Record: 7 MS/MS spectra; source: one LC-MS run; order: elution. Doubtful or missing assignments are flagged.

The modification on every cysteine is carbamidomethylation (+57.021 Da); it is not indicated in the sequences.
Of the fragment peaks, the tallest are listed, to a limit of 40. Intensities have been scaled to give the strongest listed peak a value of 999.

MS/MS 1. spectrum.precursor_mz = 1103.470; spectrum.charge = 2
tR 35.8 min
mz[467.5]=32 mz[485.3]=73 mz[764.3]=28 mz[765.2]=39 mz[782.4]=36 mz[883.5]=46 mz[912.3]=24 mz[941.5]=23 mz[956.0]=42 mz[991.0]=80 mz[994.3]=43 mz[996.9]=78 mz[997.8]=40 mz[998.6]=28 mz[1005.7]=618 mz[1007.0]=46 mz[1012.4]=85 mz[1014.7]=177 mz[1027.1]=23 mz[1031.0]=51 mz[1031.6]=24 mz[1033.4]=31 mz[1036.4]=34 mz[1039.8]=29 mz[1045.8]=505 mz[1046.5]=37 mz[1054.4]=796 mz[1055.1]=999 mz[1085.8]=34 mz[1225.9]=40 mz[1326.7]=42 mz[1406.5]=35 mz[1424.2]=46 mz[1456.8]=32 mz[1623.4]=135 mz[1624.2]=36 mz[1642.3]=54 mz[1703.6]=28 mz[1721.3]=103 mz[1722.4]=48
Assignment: KRDS[Phospho]ESES[Phospho]DETPTVPQLK
Posterior probability: 0.40
Next best: KRDSES[Phospho]ES[Phospho]DETPTVPQLK 0.30; KRDS[Phospho]ES[Phospho]ESDETPTVPQLK 0.20
From protein: H/ACA ribonucleoprotein complex subunit DKC1 (Dkc1, Q9ESX5)
Peaks accounted for for the first candidate:
mz[467.5]=32[none] mz[485.3]=73[y4] mz[764.3]=28[y7-H2O] mz[765.2]=39[b6-H2O] mz[782.4]=36[y7] mz[883.5]=46[y8] mz[912.3]=24[b7] mz[941.5]=23[none] mz[956.0]=42[none] mz[991.0]=80[none] mz[994.3]=43[none] mz[996.9]=78[none] mz[997.8]=40[none] mz[998.6]=28[none] mz[1005.7]=618[none] mz[1007.0]=46[none] mz[1012.4]=85[y9] mz[1014.7]=177[none] mz[1027.1]=23[none] mz[1031.0]=51[none] mz[1031.6]=24[none] mz[1033.4]=31[none] mz[1036.4]=34[none] mz[1039.8]=29[none] mz[1045.8]=505[none] mz[1046.5]=37[none] mz[1054.4]=796[precursor-H3PO4++] mz[1055.1]=999[none] mz[1085.8]=34[none] mz[1225.9]=40[none] mz[1326.7]=42[none] mz[1406.5]=35[none] mz[1424.2]=46[b11] mz[1456.8]=32[none] mz[1623.4]=135[b14-H3PO4] mz[1624.2]=36[none] mz[1642.3]=54[none] mz[1703.6]=28[b14-H2O] mz[1721.3]=103[b14] mz[1722.4]=48[b14 isotope]

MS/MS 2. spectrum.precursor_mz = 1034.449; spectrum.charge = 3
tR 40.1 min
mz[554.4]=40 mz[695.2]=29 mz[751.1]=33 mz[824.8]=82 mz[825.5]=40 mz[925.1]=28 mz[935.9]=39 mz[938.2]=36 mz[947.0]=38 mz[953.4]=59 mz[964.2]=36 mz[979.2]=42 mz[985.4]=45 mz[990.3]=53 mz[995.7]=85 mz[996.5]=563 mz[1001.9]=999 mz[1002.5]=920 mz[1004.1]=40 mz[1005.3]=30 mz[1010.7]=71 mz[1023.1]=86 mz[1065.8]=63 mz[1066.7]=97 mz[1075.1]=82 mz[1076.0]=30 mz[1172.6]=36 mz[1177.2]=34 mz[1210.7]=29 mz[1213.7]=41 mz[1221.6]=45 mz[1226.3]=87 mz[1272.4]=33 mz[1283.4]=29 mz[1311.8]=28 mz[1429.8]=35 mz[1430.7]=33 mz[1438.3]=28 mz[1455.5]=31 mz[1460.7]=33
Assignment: NVRS[Phospho]DVSDQEEDEESERCPVSINLSK
Posterior probability: 0.75
Next best: NVRSDVS[Phospho]DQEEDEESERCPVSINLSK 0.10
From protein: Pericentriolar material 1 protein (Pcm1, Q9R0L6)
Peaks accounted for for the first candidate:
mz[554.4]=40[b5-H3PO4] mz[695.2]=29[none] mz[751.1]=33[none] mz[824.8]=82[y14++] mz[825.5]=40[none] mz[925.1]=28[none] mz[935.9]=39[none] mz[938.2]=36[none] mz[947.0]=38[none] mz[953.4]=59[b8] mz[964.2]=36[none] mz[979.2]=42[none] mz[985.4]=45[none] mz[990.3]=53[none] mz[995.7]=85[none] mz[996.5]=563[y25+++] mz[1001.9]=999[precursor-H3PO4+++] mz[1002.5]=920[none] mz[1004.1]=40[none] mz[1005.3]=30[none] mz[1010.7]=71[none] mz[1023.1]=86[none] mz[1065.8]=63[none] mz[1066.7]=97[none] mz[1075.1]=82[y18++] mz[1076.0]=30[none] mz[1172.6]=36[none] mz[1177.2]=34[none] mz[1210.7]=29[b10] mz[1213.7]=41[none] mz[1221.6]=45[none] mz[1226.3]=87[none] mz[1272.4]=33[b22-H3PO4++] mz[1283.4]=29[none] mz[1311.8]=28[none] mz[1429.8]=35[none] mz[1430.7]=33[none] mz[1438.3]=28[none] mz[1455.5]=31[none] mz[1460.7]=33[none]

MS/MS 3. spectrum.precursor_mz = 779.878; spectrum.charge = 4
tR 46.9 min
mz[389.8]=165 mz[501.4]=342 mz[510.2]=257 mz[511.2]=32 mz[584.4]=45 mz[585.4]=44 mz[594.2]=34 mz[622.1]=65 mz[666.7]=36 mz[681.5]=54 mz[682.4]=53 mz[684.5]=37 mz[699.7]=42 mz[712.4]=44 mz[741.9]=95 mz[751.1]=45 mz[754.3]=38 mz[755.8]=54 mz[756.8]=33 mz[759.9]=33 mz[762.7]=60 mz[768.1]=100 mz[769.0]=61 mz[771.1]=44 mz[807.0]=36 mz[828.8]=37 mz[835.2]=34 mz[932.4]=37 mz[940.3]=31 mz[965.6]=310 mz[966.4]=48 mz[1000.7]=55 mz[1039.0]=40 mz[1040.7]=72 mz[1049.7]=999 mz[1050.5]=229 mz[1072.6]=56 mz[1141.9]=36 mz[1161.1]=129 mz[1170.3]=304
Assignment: LRSFS[Phospho]MQDLTTIRGDGAPAPSGPPPPGTGR
Posterior probability: 0.35
Next best: LRS[Phospho]FSMQDLTTIRGDGAPAPSGPPPPGTGR 0.30; LRSFSMQDLT[Phospho]TIRGDGAPAPSGPPPPGTGR 0.15; LRSFSMQDLTT[Phospho]IRGDGAPAPSGPPPPGTGR 0.10
From protein: Receptor expression-enhancing protein 1 (Reep1, Q8BGH4)
Peaks accounted for for the first candidate:
mz[389.8]=165[y8++] mz[501.4]=342[none] mz[510.2]=257[y11++] mz[511.2]=32[none] mz[584.4]=45[y6] mz[585.4]=44[none] mz[594.2]=34[none] mz[622.1]=65[none] mz[666.7]=36[none] mz[681.5]=54[y7] mz[682.4]=53[none] mz[684.5]=37[none] mz[699.7]=42[none] mz[712.4]=44[none] mz[741.9]=95[none] mz[751.1]=45[none] mz[754.3]=38[none] mz[755.8]=54[none] mz[756.8]=33[none] mz[759.9]=33[none] mz[762.7]=60[none] mz[768.1]=100[none] mz[769.0]=61[none] mz[771.1]=44[none] mz[807.0]=36[none] mz[828.8]=37[none] mz[835.2]=34[none] mz[932.4]=37[none] mz[940.3]=31[none] mz[965.6]=310[b17++] mz[966.4]=48[none] mz[1000.7]=55[b19-H3PO4++] mz[1039.0]=40[none] mz[1040.7]=72[none] mz[1049.7]=999[b19++] mz[1050.5]=229[none] mz[1072.6]=56[y12-H2O] mz[1141.9]=36[none] mz[1161.1]=129[b22-H2O++] mz[1170.3]=304[b22++]

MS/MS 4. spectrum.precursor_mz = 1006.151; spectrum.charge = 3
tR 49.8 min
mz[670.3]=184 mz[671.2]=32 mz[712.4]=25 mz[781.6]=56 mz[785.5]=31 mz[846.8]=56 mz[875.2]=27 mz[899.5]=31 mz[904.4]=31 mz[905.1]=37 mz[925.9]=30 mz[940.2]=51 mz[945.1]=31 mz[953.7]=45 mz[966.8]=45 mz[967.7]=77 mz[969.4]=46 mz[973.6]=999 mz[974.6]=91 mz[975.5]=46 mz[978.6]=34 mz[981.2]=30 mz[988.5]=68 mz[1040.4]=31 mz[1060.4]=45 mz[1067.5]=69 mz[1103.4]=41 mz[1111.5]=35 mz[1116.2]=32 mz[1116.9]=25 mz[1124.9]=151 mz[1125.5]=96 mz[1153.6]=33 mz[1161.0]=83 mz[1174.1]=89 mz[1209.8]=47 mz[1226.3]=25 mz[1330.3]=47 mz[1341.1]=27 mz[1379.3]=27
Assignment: IKEEVLS[Phospho]ESETEAHQDAAALDPDVVIK
Posterior probability: 0.45
Next best: IKEEVLSES[Phospho]ETEAHQDAAALDPDVVIK 0.30; IKEEVLSESET[Phospho]EAHQDAAALDPDVVIK 0.15
From protein: Anaphase-promoting complex subunit 4 (Anapc4, Q91W96)
Peaks accounted for for the first candidate:
mz[670.3]=184[y6] mz[671.2]=32[y6 isotope] mz[712.4]=25[b6] mz[781.6]=56[none] mz[785.5]=31[none] mz[846.8]=56[none] mz[875.2]=27[none] mz[899.5]=31[none] mz[904.4]=31[b16-H3PO4++] mz[905.1]=37[none] mz[925.9]=30[none] mz[940.2]=51[none] mz[945.1]=31[none] mz[953.7]=45[none] mz[966.8]=45[none] mz[967.7]=77[none] mz[969.4]=46[y9] mz[973.6]=999[precursor-H3PO4+++] mz[974.6]=91[none] mz[975.5]=46[none] mz[978.6]=34[none] mz[981.2]=30[none] mz[988.5]=68[none] mz[1040.4]=31[y10] mz[1060.4]=45[none] mz[1067.5]=69[none] mz[1103.4]=41[none] mz[1111.5]=35[y11] mz[1116.2]=32[none] mz[1116.9]=25[none] mz[1124.9]=151[b21-H3PO4++] mz[1125.5]=96[none] mz[1153.6]=33[none] mz[1161.0]=83[y22-H3PO4++] mz[1174.1]=89[b21++] mz[1209.8]=47[none] mz[1226.3]=25[none] mz[1330.3]=47[b25-H3PO4++] mz[1341.1]=27[none] mz[1379.3]=27[none]

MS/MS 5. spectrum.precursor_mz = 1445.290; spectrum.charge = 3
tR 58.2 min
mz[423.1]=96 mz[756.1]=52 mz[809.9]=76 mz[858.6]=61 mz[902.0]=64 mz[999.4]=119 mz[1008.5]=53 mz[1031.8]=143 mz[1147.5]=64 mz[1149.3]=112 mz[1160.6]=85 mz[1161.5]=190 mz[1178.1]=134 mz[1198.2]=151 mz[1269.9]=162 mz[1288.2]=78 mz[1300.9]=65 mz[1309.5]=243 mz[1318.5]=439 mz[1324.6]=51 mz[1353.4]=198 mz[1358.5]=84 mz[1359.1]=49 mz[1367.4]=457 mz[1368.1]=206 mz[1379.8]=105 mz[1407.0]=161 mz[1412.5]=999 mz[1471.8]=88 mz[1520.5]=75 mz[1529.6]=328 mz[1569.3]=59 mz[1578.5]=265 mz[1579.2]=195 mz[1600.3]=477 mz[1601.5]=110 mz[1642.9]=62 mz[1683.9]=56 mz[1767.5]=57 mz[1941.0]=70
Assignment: YLPLNTALYEPPLDPELPALDS[Phospho]DGDS[Phospho]DDGEDGGGDEKRK
Posterior probability: 0.90
Chemical formula: C179H275N45O76P2
From protein: PHD finger protein 10 (Phf10, Q9D8M7)
Peaks accounted for:
mz[423.1]=96[none] mz[756.1]=52[none] mz[809.9]=76[y16-H3PO4++] mz[858.6]=61[none] mz[902.0]=64[none] mz[999.4]=119[none] mz[1008.5]=53[y19-H3PO4++] mz[1031.8]=143[none] mz[1147.5]=64[y11] mz[1149.3]=112[y21++ or y22-H3PO4++] mz[1160.6]=85[b10-H2O] mz[1161.5]=190[b10-NH3] mz[1178.1]=134[none] mz[1198.2]=151[y22++] mz[1269.9]=162[y24-H3PO4++] mz[1288.2]=78[none] mz[1300.9]=65[none] mz[1309.5]=243[b23++] mz[1318.5]=439[none] mz[1324.6]=51[none] mz[1353.4]=198[y37+++] mz[1358.5]=84[y25-H2O++ or y38-H3PO4+++] mz[1359.1]=49[none] mz[1367.4]=457[y25++] mz[1368.1]=206[none] mz[1379.8]=105[none] mz[1407.0]=161[none] mz[1412.5]=999[precursor-H3PO4+++] mz[1471.8]=88[none] mz[1520.5]=75[none] mz[1529.6]=328[y29-H3PO4++ or y28++] mz[1569.3]=59[none] mz[1578.5]=265[y29++] mz[1579.2]=195[none] mz[1600.3]=477[none] mz[1601.5]=110[none] mz[1642.9]=62[none] mz[1683.9]=56[none] mz[1767.5]=57[none] mz[1941.0]=70[none]

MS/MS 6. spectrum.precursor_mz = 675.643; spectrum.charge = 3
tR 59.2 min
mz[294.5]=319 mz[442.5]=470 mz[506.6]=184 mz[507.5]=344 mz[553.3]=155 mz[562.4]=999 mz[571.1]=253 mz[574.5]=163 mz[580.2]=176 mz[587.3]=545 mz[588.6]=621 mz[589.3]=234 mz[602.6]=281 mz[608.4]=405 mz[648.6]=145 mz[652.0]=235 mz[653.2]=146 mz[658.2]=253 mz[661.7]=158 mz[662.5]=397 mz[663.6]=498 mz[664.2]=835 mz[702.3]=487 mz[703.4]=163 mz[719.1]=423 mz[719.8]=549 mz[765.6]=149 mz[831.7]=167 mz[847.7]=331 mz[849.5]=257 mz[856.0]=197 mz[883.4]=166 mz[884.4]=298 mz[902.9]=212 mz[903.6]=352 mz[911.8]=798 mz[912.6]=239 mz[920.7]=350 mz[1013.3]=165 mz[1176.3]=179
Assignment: TVYRTQY[Phospho]LAM[Oxidation]DVPESR
Posterior probability: 0.80
Next best: TVY[Phospho]RTQYLAM[Oxidation]DVPESR 0.05
From protein: Uromodulin-like 1 (Umodl1, Q5DID3)
Peaks accounted for for the first candidate:
mz[294.5]=319[y5++] mz[442.5]=470[none] mz[506.6]=184[none] mz[507.5]=344[none] mz[553.3]=155[b8++] mz[562.4]=999[none] mz[571.1]=253[none] mz[574.5]=163[none] mz[580.2]=176[none] mz[587.3]=545[y5] mz[588.6]=621[b9++] mz[589.3]=234[none] mz[602.6]=281[none] mz[608.4]=405[none] mz[648.6]=145[none] mz[652.0]=235[none] mz[653.2]=146[none] mz[658.2]=253[none] mz[661.7]=158[none] mz[662.5]=397[b10++] mz[663.6]=498[none] mz[664.2]=835[none] mz[702.3]=487[y6] mz[703.4]=163[y6 isotope] mz[719.1]=423[none] mz[719.8]=549[b11++] mz[765.6]=149[none] mz[831.7]=167[y13++] mz[847.7]=331[none] mz[849.5]=257[y7] mz[856.0]=197[none] mz[883.4]=166[none] mz[884.4]=298[none] mz[902.9]=212[none] mz[903.6]=352[none] mz[911.8]=798[none] mz[912.6]=239[none] mz[920.7]=350[y8] mz[1013.3]=165[none] mz[1176.3]=179[none]

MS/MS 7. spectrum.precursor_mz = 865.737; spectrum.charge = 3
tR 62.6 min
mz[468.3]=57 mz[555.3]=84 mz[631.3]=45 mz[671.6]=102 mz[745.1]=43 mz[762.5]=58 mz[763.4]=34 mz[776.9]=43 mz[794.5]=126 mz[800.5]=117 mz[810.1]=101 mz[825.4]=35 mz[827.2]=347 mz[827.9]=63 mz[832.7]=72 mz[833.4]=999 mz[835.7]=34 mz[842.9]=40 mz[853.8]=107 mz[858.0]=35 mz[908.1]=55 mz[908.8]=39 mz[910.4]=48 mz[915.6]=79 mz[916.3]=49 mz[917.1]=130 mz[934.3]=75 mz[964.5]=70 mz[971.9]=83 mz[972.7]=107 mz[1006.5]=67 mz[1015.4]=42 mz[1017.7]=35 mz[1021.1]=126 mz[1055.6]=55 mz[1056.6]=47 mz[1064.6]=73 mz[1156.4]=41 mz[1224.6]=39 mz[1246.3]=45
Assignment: S[Phospho]TRHS[Phospho]PSALQDVFVELLSPHSK
Posterior probability: 0.40
Next best: ST[Phospho]RHS[Phospho]PSALQDVFVELLSPHSK 0.35; STRHS[Phospho]PS[Phospho]ALQDVFVELLSPHSK 0.10
Peaks accounted for for the first candidate:
mz[468.3]=57[y4] mz[555.3]=84[y5] mz[631.3]=45[b5-H3PO4] mz[671.6]=102[b12-H3PO4++] mz[745.1]=43[b13-H3PO4++] mz[762.5]=58[none] mz[763.4]=34[none] mz[776.9]=43[none] mz[794.5]=126[none] mz[800.5]=117[none] mz[810.1]=101[y21+++] mz[825.4]=35[none] mz[827.2]=347[none] mz[827.9]=63[none] mz[832.7]=72[none] mz[833.4]=999[precursor-H3PO4+++] mz[835.7]=34[none] mz[842.9]=40[none] mz[853.8]=107[none] mz[858.0]=35[none] mz[908.1]=55[b15++] mz[908.8]=39[none] mz[910.4]=48[y8] mz[915.6]=79[b16-H3PO4++] mz[916.3]=49[none] mz[917.1]=130[none] mz[934.3]=75[y17++] mz[964.5]=70[b16++] mz[971.9]=83[b17-H3PO4++] mz[972.7]=107[none] mz[1006.5]=67[none] mz[1015.4]=42[b18-H3PO4++] mz[1017.7]=35[y18++] mz[1021.1]=126[b17++] mz[1055.6]=55[none] mz[1056.6]=47[none] mz[1064.6]=73[none] mz[1156.4]=41[none] mz[1224.6]=39[none] mz[1246.3]=45[none]

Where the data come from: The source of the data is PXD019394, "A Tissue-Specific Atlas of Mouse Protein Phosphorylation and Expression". The sample was taken from Mus musculus. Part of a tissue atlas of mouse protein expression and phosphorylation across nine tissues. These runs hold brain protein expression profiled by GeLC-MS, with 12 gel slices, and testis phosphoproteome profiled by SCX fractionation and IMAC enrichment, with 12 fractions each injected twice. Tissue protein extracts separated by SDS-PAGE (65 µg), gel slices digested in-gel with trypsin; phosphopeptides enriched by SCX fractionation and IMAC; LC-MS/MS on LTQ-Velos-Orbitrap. The sample: run type: fraction series; material: testis; extract: phosphopeptides, SCX-IMAC enrichment; fraction: 11. Protein cleavage by trypsin. Fragmentation = CID. Low-resolution MS/MS; allow 0.5 m/z on fragment masses.